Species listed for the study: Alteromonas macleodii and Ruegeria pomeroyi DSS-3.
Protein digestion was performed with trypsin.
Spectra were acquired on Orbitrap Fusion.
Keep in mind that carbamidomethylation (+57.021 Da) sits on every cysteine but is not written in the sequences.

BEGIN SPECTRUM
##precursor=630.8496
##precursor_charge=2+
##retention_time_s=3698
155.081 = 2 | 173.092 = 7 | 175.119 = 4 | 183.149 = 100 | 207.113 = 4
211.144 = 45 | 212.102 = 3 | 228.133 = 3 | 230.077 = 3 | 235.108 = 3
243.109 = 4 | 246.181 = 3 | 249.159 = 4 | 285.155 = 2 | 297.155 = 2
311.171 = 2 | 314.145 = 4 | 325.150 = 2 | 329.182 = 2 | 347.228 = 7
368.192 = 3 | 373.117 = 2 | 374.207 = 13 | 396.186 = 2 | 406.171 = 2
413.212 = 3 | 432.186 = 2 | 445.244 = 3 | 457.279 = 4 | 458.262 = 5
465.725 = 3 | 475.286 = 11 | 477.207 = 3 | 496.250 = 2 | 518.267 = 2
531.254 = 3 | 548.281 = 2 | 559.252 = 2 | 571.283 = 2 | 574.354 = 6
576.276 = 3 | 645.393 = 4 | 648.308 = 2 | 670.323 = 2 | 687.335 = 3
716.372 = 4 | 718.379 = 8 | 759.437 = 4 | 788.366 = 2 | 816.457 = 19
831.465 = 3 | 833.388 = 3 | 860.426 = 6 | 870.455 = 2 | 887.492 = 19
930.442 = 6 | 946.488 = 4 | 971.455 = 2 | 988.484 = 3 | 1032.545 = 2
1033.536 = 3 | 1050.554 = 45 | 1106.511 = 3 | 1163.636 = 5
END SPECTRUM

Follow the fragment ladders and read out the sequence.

A precursor at m/z 630.8496 with charge 2+ means a neutral mass of 1259.685 Da.

y ladder, starting at 19.018 for water plus a proton, read from the C-terminus:
y2 246.181: +227.163 = a gap consistent with K + V
y3 347.228: +101.047 = T
y4 475.286: +128.058 = Q
y5 574.354: +99.068 = V
y6 645.393: +71.039 = A
y7 759.437: +114.044 = N
y8 816.457: +57.020 = G
y9 887.492: +71.035 = A
y10 1050.554: +163.062 = Y
y11 1163.636: +113.082 = L/I
Remainder from the last y ion to MH+: 97.06 = P

b-ion series, N-terminus onward, starting at 1.007 (a proton):
b2 211.144: +210.137 = a gap consistent with L/I + P
b3 374.207: +163.063 = Y
b4 445.244: +71.037 = A

Reading, N- to C-terminus: PLYAGNAVQT[gap 227.163] (unresolved stretches are given as masses). Any L could be I.

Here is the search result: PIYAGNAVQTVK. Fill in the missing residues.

227.163 = VK (calculated 227.163)
Whole peptide: calculated 1259.687 Da, measured 1259.685.

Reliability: high
Ion assignments:
183.149: a2+
207.113: internal YA-CO
211.144: b2+
228.133: internal VQ
235.108: internal YA
243.109: internal AGN
246.181: y2+
285.155: internal NAV
311.171: internal VQT-H2O
314.145: internal AGNA
329.182: internal VQT
347.228: y3+
374.207: b3+
406.171: internal YAGN
413.212: internal NAVQ
445.244: b4+
457.279: y4-H2O+
458.262: y4-NH3+
475.286: y4+
574.354: y5+
645.393: y6+
670.323: b7-NH3+
759.437: y7+
816.457: y8+
887.492: y9+
1032.545: y10-H2O+
1033.536: y10-NH3+
1050.554: y10+
1163.636: y11+